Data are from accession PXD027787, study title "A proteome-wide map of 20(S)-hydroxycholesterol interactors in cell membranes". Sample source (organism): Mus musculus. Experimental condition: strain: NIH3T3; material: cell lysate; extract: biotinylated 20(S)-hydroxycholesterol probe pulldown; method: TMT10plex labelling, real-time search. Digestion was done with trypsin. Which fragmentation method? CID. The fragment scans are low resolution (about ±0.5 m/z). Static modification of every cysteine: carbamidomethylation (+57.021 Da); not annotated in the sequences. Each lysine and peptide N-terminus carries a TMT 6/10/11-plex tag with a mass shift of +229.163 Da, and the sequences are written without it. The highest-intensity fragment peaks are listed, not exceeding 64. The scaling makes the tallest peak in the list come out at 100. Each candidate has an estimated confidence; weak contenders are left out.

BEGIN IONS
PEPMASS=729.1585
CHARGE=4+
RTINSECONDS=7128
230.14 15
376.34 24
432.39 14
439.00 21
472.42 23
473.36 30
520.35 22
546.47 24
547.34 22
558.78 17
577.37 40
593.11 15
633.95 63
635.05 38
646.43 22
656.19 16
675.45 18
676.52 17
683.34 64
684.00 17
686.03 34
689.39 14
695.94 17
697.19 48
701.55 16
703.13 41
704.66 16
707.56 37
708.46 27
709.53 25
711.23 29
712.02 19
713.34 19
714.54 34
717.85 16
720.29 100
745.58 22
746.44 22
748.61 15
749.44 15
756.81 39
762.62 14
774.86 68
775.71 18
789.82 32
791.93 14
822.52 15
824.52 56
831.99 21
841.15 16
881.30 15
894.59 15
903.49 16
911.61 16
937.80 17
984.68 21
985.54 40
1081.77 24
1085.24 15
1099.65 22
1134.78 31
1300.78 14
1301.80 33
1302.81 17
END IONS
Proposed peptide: NHPALNYNIVSGPPTHNIVVNGK
Certainty: 0.98
Molecular formula: C125[13C]8H211N35[15N]2O36
Theoretical neutral mass: 2912.6027 Da
Precursor error: +0.8 ppm
Matched intensity: 37%
Bonds covered: 12 of 22
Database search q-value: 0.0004
Protein's organism: Mus musculus
Ions assigned: y13 2+ (774.86) | b10 2+ (683.34) | b9 2+ (633.95) | y14 2+ (824.52) | y11 2+ (703.13) | b8 2+ (577.37) | b19 3+ (756.81) | b17 3+ (686.03) | b20 3+ (789.82) | b19 2+ (1134.78) | y1 (376.34) | y4 (646.43) | y5 (745.58) | b7 2+ (520.35) | b6 2+ (439.00) | y15 2+ (881.30) | b18 2+ (1085.24) | b5 (762.62)